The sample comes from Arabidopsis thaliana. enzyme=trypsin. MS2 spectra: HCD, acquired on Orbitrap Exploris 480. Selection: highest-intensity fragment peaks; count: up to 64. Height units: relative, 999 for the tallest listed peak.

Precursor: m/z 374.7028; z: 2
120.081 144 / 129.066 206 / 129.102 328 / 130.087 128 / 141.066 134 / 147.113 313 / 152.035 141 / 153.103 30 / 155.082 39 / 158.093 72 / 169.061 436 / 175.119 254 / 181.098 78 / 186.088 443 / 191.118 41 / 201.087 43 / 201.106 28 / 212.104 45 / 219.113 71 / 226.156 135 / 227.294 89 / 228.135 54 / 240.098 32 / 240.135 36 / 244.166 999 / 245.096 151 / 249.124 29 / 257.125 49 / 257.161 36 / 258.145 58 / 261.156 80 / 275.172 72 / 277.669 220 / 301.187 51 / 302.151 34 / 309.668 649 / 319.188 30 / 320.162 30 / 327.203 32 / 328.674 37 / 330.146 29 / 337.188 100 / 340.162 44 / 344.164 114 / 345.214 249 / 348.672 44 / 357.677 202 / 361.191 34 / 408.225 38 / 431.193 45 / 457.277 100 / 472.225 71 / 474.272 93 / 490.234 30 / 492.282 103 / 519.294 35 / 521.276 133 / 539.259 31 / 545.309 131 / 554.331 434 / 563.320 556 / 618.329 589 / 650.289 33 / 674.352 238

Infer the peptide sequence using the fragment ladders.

The 2+ precursor at m/z 374.7028 corresponds to a neutral mass of 747.391 Da.

y series, C-terminal residue first, counted from water plus a proton (19.018):
y1 147.113: +128.095 = K
y2 244.166: +97.053 = P
y3 345.214: +101.048 = T
y4 492.282: +147.068 = F
y5 563.320: +71.038 = A
MH+ exceeds the last y ion by 185.08, corresponding to a gap, perhaps A + N, or G + Q

b ladder (N-terminus first), start = proton (1.007):
b2 186.088: +185.081 = a gap, perhaps A + N, or G + Q
b3 257.125: +71.037 = A

These singly charged ions give only part of the sequence: <gap 185.081>AFTPK.

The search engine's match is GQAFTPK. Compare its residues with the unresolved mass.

GQ accounts for the 185.081 gap (calc. 185.080).
Total: 747.392 Da calculated, 747.391 Da from the precursor.

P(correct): 95%
Annotated peaks: 147.113 is y1 | 244.166 is y2 | 345.214 is y3 | 492.282 is y4 | 563.320 is y5 | 186.088 is b2 | 257.125 is b3 | 129.102 is y1-H2O | 130.087 is y1-NH3 | 226.156 is y2-H2O | 327.203 is y3-H2O | 474.272 is y4-H2O | 545.309 is y5-H2O | 674.352 is y6-NH3 | 337.188 is y6-H2O++ | 169.061 is b2-NH3 | 240.098 is b3-NH3 | 158.093 is a2 | 191.118 is int AF-CO | 219.113 is int AF | 249.124 is int FT | 302.151 is int AFT-H2O | 320.162 is int AFT | 120.081 is imm(F)